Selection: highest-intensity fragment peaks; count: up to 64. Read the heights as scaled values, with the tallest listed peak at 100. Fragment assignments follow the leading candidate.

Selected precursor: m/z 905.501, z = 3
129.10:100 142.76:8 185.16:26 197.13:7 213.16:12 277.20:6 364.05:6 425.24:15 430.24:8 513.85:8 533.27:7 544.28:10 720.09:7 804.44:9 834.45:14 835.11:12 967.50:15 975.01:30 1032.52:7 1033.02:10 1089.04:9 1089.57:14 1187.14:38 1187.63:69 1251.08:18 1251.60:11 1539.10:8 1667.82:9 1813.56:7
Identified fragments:
- 430.24: y4
- 544.28: y5 +N
- 804.44: y7 +FI
- 967.50: y8 +Y
- 1667.82: y14
- 975.01: y17++ +PAL
- 1032.52: y18++ +D
- 1089.04: y19++ +I
- 1187.14: y21++ +PV
- 834.45: y22+++ +K
- 213.16: b2 +VI
- 185.16: a2
- 425.24: internal PVID
- 1033.02: y18++ M+1
Peptide call: VIKPVIDPALLDENTKYFINPTGR at M+1 (good, 90%)
Formula: C125H201N31O36
Monoisotopic mass: 2712.4851 Da
Share of listed intensity explained: 42%
Cleavages seen: 10 of 23
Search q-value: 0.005
Species: Eubacterium maltosivorans

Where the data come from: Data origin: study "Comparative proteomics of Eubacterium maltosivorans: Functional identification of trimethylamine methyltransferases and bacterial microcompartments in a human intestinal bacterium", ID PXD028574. The sample was obtained from Eubacterium maltosivorans. Cell pellets were sonicated, reduced (DTT), denatured (urea), alkylated (acrylamide), cleaned up by PAC on speedbeads, trypsin-digested overnight; peptides analysed by nanoLC-MS/MS on an Orbitrap Exploris 480. Conditions of this sample: material: cells; medium: basal medium with 2.5 g/L peptone and 2.5 g/L yeast extract; time: late exponential phase. The sample was digested using trypsin. Measured on Orbitrap Exploris 480 (HCD).